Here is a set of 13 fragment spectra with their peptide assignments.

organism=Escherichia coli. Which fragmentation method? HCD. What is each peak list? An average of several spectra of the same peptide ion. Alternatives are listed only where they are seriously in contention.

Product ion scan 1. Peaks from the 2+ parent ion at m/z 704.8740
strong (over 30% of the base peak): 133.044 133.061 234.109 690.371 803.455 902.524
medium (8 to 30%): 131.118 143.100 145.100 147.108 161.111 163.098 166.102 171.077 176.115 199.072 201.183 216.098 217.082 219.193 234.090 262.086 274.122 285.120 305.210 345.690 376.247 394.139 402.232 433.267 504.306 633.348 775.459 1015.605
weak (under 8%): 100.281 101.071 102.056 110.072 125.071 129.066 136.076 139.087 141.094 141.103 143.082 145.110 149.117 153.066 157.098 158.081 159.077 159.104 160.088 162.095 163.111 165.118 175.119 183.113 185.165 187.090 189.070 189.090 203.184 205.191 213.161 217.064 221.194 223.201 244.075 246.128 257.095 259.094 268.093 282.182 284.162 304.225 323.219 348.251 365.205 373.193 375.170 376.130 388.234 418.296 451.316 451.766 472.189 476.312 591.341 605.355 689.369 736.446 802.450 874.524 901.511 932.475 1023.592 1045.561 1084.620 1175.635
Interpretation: (itraq8)-AGAEGIVLC(cam)TN (confident)
Modifications: an iTRAQ 8-plex tag on the N-terminus and carbamidomethylation on C9 | Residues the ladder does not order: none
Annotation:
* 101.07 = internal-GA-CO
* 102.06 = immonium E
* 129.07 = internal-GA
* 133.04 = immonium C(cam)
* 133.06 = y1
* 185.17 = internal-IV-CO
* 213.16 = internal-IV
* 216.10 = y2-H2O
* 217.08 = y2-NH3
* 234.09 = internal-C(cam)T-CO
* 234.11 = y2
* 244.08 = internal-C(cam)T-H2O
* 246.13 = internal-LC(cam)-CO
* 262.09 = internal-C(cam)T
* 274.12 = internal-LC(cam)
* 305.21 = whole tag
* 348.25 = a1
* 373.19 = internal-VLC(cam)
* 375.17 = internal-LC(cam)T
* 376.13 = y3-H2O
* 376.25 = b1
* 394.14 = y3
* 433.27 = b2
* 476.31 = a3
* 504.31 = b3
* 605.36 = a4
* 633.35 = b4
* 690.37 = b5
* 775.46 = a6
* 803.46 = b6
* 874.52 = a7
* 902.52 = b7
* 1015.61 = b8
* 1175.64 = b9

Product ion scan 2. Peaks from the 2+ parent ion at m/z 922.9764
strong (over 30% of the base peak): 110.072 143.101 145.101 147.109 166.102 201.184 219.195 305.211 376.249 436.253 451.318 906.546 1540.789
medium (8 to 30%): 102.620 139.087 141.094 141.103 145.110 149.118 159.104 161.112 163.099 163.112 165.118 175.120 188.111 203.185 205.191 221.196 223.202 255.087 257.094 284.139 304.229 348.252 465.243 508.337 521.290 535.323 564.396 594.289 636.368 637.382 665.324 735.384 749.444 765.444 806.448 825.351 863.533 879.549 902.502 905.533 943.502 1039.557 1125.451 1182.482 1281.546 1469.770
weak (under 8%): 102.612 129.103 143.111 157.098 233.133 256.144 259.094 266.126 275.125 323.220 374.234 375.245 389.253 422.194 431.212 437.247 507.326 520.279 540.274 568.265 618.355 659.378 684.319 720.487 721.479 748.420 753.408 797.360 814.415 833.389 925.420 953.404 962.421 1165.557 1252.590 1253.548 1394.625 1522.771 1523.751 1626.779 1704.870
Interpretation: (itraq8)-C(cam)EAC(cam)QGDGVIK(itraq8) (fairly confident)
Modifications: an iTRAQ 8-plex tag on the N-terminus, carbamidomethylation on C1, carbamidomethylation on C4 and an iTRAQ 8-plex tag on K11 | Residues the ladder does not order: G6-D7
Annotation:
* 305.21 = whole tag
* 437.25 = a1
* 451.32 = y1
* 465.24 = b1
* 564.40 = y2
* 594.29 = b2
* 665.32 = b3
* 720.49 = y4
* 721.48 = y4 M+1
* 797.36 = a4
* 825.35 = b4
* 925.42 = a5
* 953.40 = b5
* 1125.45 = b7
* 1182.48 = b8
* 1253.55 = a9
* 1281.55 = b9
* 1394.63 = b10

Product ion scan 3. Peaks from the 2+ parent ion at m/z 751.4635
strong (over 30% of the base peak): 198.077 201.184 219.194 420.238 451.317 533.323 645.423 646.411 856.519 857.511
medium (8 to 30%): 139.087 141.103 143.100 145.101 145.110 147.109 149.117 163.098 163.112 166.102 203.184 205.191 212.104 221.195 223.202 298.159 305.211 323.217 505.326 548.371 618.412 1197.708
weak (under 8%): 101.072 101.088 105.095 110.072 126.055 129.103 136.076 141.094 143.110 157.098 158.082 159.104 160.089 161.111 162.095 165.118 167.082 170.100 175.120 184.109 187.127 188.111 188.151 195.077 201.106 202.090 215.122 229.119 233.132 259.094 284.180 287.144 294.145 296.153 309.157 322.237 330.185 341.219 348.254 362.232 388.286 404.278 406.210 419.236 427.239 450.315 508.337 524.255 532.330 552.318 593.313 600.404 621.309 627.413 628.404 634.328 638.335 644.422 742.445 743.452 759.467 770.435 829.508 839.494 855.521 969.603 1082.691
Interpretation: (itraq8)-DLLPNPPK(itraq8) (confident)
Modifications: an iTRAQ 8-plex tag on the N-terminus and an iTRAQ 8-plex tag on K8 | Residues the ladder does not order: none
Annotation:
* 184.11 = internal-PN-CO
* 212.10 = internal-PN
* 305.21 = whole tag
* 309.16 = internal-PNP
* 406.21 = internal-PNPP
* 420.24 = b1
* 451.32 = y1
* 505.33 = a2
* 533.32 = b2
* 548.37 = y2
* 618.41 = a3
* 627.41 = y3-H2O
* 645.42 = y3
* 646.41 = b3
* 759.47 = y4
* 829.51 = a5
* 839.49 = b5-H2O
* 856.52 = y5
* 857.51 = b5
* 969.60 = y6
* 1082.69 = y7

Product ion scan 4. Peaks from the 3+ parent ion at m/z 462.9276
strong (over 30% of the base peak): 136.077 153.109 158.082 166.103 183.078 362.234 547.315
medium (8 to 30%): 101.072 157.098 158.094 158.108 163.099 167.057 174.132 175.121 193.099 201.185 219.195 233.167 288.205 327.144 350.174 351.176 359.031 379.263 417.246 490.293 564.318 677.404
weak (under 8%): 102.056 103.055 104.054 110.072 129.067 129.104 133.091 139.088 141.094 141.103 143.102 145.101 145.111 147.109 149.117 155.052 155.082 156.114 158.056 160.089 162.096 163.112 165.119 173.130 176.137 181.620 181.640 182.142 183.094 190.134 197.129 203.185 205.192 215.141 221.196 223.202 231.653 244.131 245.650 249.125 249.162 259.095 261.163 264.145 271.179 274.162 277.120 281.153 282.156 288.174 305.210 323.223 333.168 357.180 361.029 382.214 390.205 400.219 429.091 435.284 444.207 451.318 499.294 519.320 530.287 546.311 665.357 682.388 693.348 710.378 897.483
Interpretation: (itraq8)-GQGYLFELR (confident)
Modifications: an iTRAQ 8-plex tag on the N-terminus | Residues the ladder does not order: none
Annotation:
* 101.07 = immonium Q
* 102.06 = immonium E
* 136.08 = immonium Y
* 158.09 = y1-NH3
* 175.12 = y1
* 271.18 = y2-NH3
* 288.21 = y2
* 305.21 = whole tag
* 362.23 = b1
* 390.21 = internal-LFE
* 400.22 = y3-NH3
* 417.25 = y3
* 490.29 = b2
* 519.32 = a3
* 530.29 = b3-NH3
* 546.31 = y4-H2O
* 547.32 = b3
* 564.32 = y4
* 677.40 = y5
* 682.39 = a4
* 693.35 = b4-NH3
* 710.38 = b4
* 897.48 = y7

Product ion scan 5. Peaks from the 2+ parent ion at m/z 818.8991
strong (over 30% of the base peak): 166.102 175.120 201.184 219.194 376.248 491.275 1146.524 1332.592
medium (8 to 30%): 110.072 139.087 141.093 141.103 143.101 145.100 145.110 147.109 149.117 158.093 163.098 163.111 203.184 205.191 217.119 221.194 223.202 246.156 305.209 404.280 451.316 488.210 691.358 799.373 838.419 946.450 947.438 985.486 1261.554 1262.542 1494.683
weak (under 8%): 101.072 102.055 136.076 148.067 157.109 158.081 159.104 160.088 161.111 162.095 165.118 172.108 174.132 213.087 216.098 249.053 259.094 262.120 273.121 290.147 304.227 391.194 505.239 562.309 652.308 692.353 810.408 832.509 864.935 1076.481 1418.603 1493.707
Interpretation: (itraq8)-ADAEFFFNTDR (confident)
Modifications: an iTRAQ 8-plex tag on the N-terminus | Residues the ladder does not order: none
Annotation:
* 102.06 = immonium E
* 157.11 = y1-H2O
* 158.09 = y1-NH3
* 175.12 = y1
* 273.12 = y2-NH3
* 290.15 = y2
* 305.21 = whole tag
* 376.25 = b1
* 391.19 = y3
* 488.21 = y4-NH3
* 491.28 = b2
* 505.24 = y4
* 562.31 = b3
* 652.31 = y5
* 691.36 = b4
* 692.35 = b4 M+1
* 799.37 = y6
* 838.42 = b5
* 946.45 = y7
* 947.44 = y7 M+1
* 985.49 = b6
* 1146.52 = y9
* 1261.55 = y10
* 1262.54 = y10 M+1

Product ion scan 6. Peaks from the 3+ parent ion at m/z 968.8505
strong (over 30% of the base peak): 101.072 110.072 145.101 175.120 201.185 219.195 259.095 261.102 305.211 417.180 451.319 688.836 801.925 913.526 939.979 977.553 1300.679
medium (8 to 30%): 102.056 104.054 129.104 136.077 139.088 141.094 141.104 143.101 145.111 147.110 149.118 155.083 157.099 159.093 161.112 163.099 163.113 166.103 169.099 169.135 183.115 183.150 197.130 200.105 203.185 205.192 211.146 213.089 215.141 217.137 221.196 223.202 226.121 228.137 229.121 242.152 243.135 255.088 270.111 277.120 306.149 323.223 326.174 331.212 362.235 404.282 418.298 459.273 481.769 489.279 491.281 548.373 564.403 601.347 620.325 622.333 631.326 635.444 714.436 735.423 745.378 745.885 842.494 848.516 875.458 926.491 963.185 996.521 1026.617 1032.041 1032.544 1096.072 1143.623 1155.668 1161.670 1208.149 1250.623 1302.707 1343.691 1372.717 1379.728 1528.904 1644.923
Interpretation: (itraq8)-GEEVSRPSDDILFEIAQLAAQGVR (confident)
Modifications: an iTRAQ 8-plex tag on the N-terminus | Residues the ladder does not order: V4-R6, P7-D9, G22-V23
Annotation:
* 101.07 = immonium Q
* 102.06 = immonium E
* 175.12 = y1
* 305.21 = whole tag
* 331.21 = y3
* 362.24 = b1
* 459.27 = y4
* 481.77 = b6²⁺
* 489.28 = internal-DILF
* 491.28 = b2
* 601.35 = y6
* 620.33 = b3
* 631.33 = b9²⁺
* 688.84 = b10²⁺
* 714.44 = y7
* 745.38 = b11²⁺
* 745.89 = b11²⁺ M+1
* 801.93 = b12²⁺
* 842.49 = y8
* 875.46 = b13²⁺
* 913.53 = y9
* 939.98 = b14²⁺
* 963.19 = prec-NH3³⁺
* 996.52 = b15²⁺
* 1026.62 = y10
* 1032.04 = b16²⁺
* 1032.54 = b16²⁺ M+1
* 1096.07 = b17²⁺
* 1143.62 = b18-H2O²⁺
* 1155.67 = y11
* 1528.90 = y14

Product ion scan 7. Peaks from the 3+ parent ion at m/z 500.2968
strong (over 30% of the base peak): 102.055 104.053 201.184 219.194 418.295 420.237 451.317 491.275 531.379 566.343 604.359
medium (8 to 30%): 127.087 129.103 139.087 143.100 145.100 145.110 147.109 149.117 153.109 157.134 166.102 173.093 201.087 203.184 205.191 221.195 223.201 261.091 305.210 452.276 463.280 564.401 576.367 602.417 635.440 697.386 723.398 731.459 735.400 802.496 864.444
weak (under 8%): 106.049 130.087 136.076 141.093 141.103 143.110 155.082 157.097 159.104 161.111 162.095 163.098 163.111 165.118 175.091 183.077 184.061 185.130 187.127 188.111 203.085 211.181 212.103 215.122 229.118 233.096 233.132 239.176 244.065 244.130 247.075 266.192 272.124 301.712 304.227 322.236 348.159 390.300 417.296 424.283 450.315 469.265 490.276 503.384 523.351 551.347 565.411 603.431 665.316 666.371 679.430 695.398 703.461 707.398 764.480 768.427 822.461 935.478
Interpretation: (itraq8)-DALMEALK(itraq8) (confident)
Modifications: an iTRAQ 8-plex tag on the N-terminus and an iTRAQ 8-plex tag on K8 | Residues the ladder does not order: none
Annotation:
* 102.06 = immonium E
* 104.05 = immonium M
* 305.21 = whole tag
* 420.24 = b1
* 451.32 = y1
* 463.28 = a2
* 491.28 = b2
* 564.40 = y2
* 565.41 = y2 M+1
* 576.37 = a3
* 604.36 = b3
* 635.44 = y3
* 707.40 = a4
* 735.40 = b4
* 764.48 = y4
* 864.44 = b5
* 935.48 = b6

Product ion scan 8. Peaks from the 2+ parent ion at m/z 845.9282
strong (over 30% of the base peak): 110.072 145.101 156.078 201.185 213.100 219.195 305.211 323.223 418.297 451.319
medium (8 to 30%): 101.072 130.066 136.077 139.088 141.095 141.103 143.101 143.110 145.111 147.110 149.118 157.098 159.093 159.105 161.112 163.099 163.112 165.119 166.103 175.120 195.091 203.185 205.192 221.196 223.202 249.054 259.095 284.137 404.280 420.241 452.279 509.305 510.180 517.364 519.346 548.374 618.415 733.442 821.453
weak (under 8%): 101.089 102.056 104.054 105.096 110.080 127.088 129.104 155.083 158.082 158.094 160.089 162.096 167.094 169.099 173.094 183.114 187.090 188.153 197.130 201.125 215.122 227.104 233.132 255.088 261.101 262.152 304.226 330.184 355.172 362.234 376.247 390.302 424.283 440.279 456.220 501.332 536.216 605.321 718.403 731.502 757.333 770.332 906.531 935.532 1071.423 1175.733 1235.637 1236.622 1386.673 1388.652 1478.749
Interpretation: (itraq8)-FGPTNIWDTAAGH (confident)
Modifications: an iTRAQ 8-plex tag on the N-terminus | Residues the ladder does not order: P3-N5, W7-D8
Annotation:
* 110.07 = immonium H
* 156.08 = y1
* 159.09 = immonium W
* 195.09 = y2-H2O
* 213.10 = y2
* 284.14 = y3
* 305.21 = whole tag
* 355.17 = y4
* 424.28 = a1
* 452.28 = b1
* 456.22 = y5
* 509.31 = b2
* 757.33 = y7
* 821.45 = b5
* 1235.64 = b8
* 1236.62 = b8 M+1
* 1478.75 = b11

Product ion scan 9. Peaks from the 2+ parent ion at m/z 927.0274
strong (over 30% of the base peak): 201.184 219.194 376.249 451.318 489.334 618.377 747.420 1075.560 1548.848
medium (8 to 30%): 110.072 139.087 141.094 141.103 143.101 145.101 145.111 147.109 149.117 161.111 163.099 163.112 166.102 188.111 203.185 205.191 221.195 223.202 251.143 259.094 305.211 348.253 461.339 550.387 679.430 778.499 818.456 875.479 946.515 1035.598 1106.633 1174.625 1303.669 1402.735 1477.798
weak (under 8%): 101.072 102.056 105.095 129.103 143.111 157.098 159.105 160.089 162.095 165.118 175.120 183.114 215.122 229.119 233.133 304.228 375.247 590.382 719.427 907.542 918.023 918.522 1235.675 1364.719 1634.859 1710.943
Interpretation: (itraq8)-ALEEAGAEVEVK(itraq8) (confident)
Modifications: an iTRAQ 8-plex tag on the N-terminus and an iTRAQ 8-plex tag on K12 | Residues the ladder does not order: none
Annotation:
* 102.06 = immonium E
* 229.12 = internal-EV
* 259.09 = internal-EE
* 305.21 = whole tag
* 348.25 = a1
* 376.25 = b1
* 451.32 = y1
* 461.34 = a2
* 489.33 = b2
* 550.39 = y2
* 590.38 = a3
* 618.38 = b3
* 679.43 = y3
* 719.43 = a4
* 747.42 = b4
* 778.50 = y4
* 818.46 = b5
* 875.48 = b6
* 907.54 = y5
* 918.02 = prec-H2O²⁺
* 918.52 = prec-NH3²⁺
* 946.52 = b7
* 1035.60 = y7
* 1075.56 = b8
* 1106.63 = y8
* 1174.63 = b9
* 1235.68 = y9
* 1303.67 = b10
* 1364.72 = y10
* 1402.74 = b11
* 1477.80 = y11

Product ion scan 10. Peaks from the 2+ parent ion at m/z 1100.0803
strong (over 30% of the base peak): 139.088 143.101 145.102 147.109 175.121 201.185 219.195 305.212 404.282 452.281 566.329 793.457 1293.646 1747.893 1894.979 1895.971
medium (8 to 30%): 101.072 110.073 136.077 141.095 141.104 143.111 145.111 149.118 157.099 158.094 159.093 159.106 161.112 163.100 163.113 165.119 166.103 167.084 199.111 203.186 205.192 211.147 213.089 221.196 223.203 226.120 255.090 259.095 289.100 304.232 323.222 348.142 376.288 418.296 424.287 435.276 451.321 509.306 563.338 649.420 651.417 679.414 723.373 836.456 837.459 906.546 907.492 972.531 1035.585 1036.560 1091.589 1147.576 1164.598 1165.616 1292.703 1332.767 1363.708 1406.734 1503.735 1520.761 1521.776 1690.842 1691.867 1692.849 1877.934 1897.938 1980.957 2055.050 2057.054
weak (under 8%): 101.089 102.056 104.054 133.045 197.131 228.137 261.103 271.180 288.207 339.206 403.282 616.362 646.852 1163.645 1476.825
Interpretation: (itraq8)-FGGLNIEQEALC(cam)QFIR (confident)
Modifications: an iTRAQ 8-plex tag on the N-terminus and carbamidomethylation on C12 | Residues the ladder does not order: none
Annotation:
* 101.07 = immonium Q
* 102.06 = immonium E
* 133.05 = immonium C(cam)
* 158.09 = y1-NH3
* 175.12 = y1
* 228.14 = internal-GGL
* 271.18 = y2-NH3
* 288.21 = y2
* 305.21 = whole tag
* 424.29 = a1
* 435.28 = y3
* 452.28 = b1
* 509.31 = b2
* 563.34 = y4
* 566.33 = b3
* 651.42 = a4
* 679.41 = b4
* 723.37 = y5
* 793.46 = b5
* 836.46 = y6
* 837.46 = y6 M+1
* 906.55 = b6
* 907.49 = y7
* 1035.59 = b7
* 1091.59 = prec-NH3²⁺
* 1147.58 = y9-NH3
* 1163.65 = b8
* 1164.60 = y9
* 1165.62 = y9 M+1
* 1292.70 = b9
* 1293.65 = y10
* 1363.71 = b10
* 1406.73 = y11
* 1476.83 = b11
* 1503.74 = y12-NH3
* 1520.76 = y12
* 1521.78 = y12 M+1
* 1747.89 = y15
* 1894.98 = b14-NH3
* 1895.97 = b14-NH3 M+1

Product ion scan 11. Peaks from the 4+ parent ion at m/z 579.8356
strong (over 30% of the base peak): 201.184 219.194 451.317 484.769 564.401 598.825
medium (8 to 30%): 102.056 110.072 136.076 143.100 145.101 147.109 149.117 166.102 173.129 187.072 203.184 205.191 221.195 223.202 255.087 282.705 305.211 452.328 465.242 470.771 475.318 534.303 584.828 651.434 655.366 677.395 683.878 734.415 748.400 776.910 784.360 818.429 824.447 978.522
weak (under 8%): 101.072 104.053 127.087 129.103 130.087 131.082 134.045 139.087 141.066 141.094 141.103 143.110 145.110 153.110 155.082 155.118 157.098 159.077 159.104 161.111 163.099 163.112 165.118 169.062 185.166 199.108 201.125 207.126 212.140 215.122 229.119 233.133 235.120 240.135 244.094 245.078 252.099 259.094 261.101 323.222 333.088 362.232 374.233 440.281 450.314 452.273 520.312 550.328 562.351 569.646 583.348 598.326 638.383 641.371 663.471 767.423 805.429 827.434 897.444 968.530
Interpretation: (itraq8)-C(cam)IVGPHVEIGEGTVLK(itraq8) (confident)
Modifications: an iTRAQ 8-plex tag on the N-terminus, carbamidomethylation on C1 and an iTRAQ 8-plex tag on K16 | Residues the ladder does not order: I2-V3, P5-H6
Annotation:
* 102.06 = immonium E
* 110.07 = immonium H
* 127.09 = internal-GP-CO
* 129.10 = internal-VG-CO
* 131.08 = internal-GT-CO
* 141.07 = internal-GT-H2O
* 155.08 = internal-GP
* 157.10 = internal-VG
* 159.08 = internal-GT
* 169.06 = internal-GE-H2O
* 173.13 = internal-TV-CO
* 187.07 = internal-GE
* 201.13 = internal-TV
* 207.13 = internal-PH-CO
* 229.12 = internal-VE
* 235.12 = internal-PH
* 244.09 = internal-GEG
* 282.71 = y2²⁺
* 305.21 = whole tag
* 451.32 = y1
* 452.33 = y1 M+1
* 465.24 = b1
* 484.77 = b6²⁺
* 534.30 = b7²⁺
* 550.33 = a2
* 564.40 = y2
* 598.83 = b8²⁺
* 655.37 = b9²⁺
* 663.47 = y3
* 677.40 = b3
* 683.88 = b10²⁺
* 734.42 = b4
* 748.40 = b11²⁺
* 776.91 = b12²⁺
* 818.43 = b13-H2O²⁺
* 827.43 = b13²⁺
* 968.53 = b6

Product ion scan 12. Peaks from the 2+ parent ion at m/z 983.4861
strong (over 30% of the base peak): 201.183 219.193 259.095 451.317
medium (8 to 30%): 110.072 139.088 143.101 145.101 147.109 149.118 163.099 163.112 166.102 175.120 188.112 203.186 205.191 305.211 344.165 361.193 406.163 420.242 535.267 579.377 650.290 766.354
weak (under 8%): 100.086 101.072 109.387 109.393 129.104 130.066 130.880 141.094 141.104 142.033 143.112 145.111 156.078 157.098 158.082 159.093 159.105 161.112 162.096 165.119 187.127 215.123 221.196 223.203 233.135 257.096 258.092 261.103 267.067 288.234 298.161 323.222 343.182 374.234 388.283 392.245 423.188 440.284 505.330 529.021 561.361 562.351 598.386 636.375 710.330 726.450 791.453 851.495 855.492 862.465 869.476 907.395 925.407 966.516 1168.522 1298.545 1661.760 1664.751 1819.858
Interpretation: (itraq8)-DDDSTSWGEAFK(itraq8) (fairly confident)
Modifications: an iTRAQ 8-plex tag on the N-terminus and an iTRAQ 8-plex tag on K12 | Residues the ladder does not order: S4-S6, E9-A10
Annotation:
* 159.09 = immonium W
* 305.21 = whole tag
* 392.25 = a1
* 420.24 = b1
* 451.32 = y1
* 535.27 = b2
* 598.39 = y2
* 650.29 = b3
* 855.49 = y5
* 907.40 = b6-H2O
* 925.41 = b6
* 1168.52 = b8

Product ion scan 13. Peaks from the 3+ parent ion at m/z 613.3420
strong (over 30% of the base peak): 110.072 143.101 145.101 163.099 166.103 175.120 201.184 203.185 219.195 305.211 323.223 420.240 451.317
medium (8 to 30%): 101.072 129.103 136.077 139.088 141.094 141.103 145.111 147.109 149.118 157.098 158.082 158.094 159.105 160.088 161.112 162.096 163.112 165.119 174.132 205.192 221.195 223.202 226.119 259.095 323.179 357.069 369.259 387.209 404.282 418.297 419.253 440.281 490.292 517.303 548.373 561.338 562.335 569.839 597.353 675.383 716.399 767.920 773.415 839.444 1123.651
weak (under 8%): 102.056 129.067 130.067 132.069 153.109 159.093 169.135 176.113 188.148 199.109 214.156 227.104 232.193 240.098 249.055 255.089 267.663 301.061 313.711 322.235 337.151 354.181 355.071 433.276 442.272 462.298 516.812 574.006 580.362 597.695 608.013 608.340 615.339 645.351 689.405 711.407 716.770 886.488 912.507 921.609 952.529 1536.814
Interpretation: (itraq8)-DPQQIISGN(deam)EK(itraq8) (fairly confident)
Modifications: an iTRAQ 8-plex tag on the N-terminus, deamidation on N9 and an iTRAQ 8-plex tag on K11 | Residues the ladder does not order: S7-N9
Annotation:
* 101.07 = immonium Q
* 102.06 = immonium E
* 305.21 = whole tag
* 420.24 = b1
* 451.32 = y1
* 517.30 = b2
* 580.36 = y2
* 597.35 = y8²⁺
* 645.35 = b3
* 773.42 = b4
* 839.44 = y5
* 886.49 = b5
* 952.53 = y6